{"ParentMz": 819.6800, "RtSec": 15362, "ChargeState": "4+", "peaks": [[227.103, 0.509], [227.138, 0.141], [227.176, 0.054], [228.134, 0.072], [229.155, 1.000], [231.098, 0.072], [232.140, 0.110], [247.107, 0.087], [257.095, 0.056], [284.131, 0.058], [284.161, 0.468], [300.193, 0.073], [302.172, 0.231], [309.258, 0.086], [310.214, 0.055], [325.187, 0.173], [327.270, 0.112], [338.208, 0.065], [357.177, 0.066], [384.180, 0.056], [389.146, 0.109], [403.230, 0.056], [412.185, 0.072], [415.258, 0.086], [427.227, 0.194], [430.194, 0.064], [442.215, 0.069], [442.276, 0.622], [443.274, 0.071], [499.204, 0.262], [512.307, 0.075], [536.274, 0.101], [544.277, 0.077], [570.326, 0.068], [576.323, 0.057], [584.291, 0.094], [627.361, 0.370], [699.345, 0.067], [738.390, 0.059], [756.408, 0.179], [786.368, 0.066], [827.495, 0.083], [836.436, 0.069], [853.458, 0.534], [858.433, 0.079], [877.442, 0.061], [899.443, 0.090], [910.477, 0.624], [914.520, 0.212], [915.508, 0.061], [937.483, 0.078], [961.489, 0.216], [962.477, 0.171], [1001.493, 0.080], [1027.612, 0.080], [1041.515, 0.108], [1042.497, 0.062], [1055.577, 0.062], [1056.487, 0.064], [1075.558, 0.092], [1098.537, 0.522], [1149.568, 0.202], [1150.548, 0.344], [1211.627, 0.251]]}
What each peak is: 232.140 y2, 442.276 y4, 570.326 y5, 627.361 y6, 756.408 y7, 853.458 y8, 427.227 y8(2+), 910.477 y9, 1041.515 y10, 1098.537 y11, 1211.627 y12, 302.172 b3, 415.258 b4, 738.390 y7-18, 836.436 y8-17, 899.443 y18-17(2+), 284.161 b3-18, 858.433 b9-18, 227.103 internal PE, 227.176 internal LI, 228.134 internal IN, 325.187 internal PIN, 412.185 internal PEGQ
Possible peptides:
* STLITDGSTPINLFNTAFGLLGMGPEGQPLGR selected as M+1	0.85
Modifications: none
Cleavages seen: 12 of 31
Protein match: Major vault protein (MVP, Q14764)
Taxon: Homo sapiens

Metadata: The material is from Homo sapiens. Sample details: material: colon mucosa biopsy (sigmoid); clinical group: ulcerative colitis (non-inflamed tissue); method: nanoLC C18, Q Exactive Plus, positive DDA, label-free. The proteins were cleaved with trypsin. Fragmentation was carried out by HCD.